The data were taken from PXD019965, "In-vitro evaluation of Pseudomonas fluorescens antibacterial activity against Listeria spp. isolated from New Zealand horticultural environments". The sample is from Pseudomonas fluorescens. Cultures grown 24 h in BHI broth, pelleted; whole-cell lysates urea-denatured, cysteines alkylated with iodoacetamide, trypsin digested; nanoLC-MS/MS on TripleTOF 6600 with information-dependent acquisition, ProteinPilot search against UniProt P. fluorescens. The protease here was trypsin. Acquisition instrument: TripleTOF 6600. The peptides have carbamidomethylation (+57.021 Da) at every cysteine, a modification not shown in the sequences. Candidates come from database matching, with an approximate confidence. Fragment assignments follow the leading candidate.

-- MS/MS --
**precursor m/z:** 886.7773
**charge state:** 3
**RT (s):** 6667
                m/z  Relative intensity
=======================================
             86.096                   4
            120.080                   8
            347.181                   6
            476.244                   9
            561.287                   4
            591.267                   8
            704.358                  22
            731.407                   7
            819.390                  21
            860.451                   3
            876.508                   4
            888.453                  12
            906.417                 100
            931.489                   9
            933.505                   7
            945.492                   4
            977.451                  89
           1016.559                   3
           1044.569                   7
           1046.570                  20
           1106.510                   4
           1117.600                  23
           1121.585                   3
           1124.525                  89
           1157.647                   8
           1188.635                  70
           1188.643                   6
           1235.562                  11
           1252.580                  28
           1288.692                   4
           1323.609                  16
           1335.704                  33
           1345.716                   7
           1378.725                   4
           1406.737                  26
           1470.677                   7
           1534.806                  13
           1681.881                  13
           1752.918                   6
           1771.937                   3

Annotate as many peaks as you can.
  476.244 y4
  591.267 y5 +D
  704.358 y6 +L
  819.390 y7 +D
  906.417 y8 +S
  977.451 y9 +A
  1124.525 y10 +F
  1252.580 y11 +Q
  1323.609 y12 +A
  1470.677 y13 +F
  1046.570 b9
  1117.600 b10 +A
  1188.635 b11 +A
  1335.704 b12 +F
  1406.737 b13 +A
  1534.806 b14 +Q
  1681.881 b15 +F
  1752.918 b16 +A
  1106.510 y10-18
  1235.562 y11-17
  86.096 immonium L/I
  120.080 immonium F

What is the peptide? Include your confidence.
TALAQYRELAAFAQFASDLDEATR (99%)
Probably co-isolated: SAVGLGMLLAEGIGDTIR (2+), giving y7 731.407, y8 860.451, y9 931.489, y10 1044.569, y11 1157.647, y12 1288.692, y13 1345.716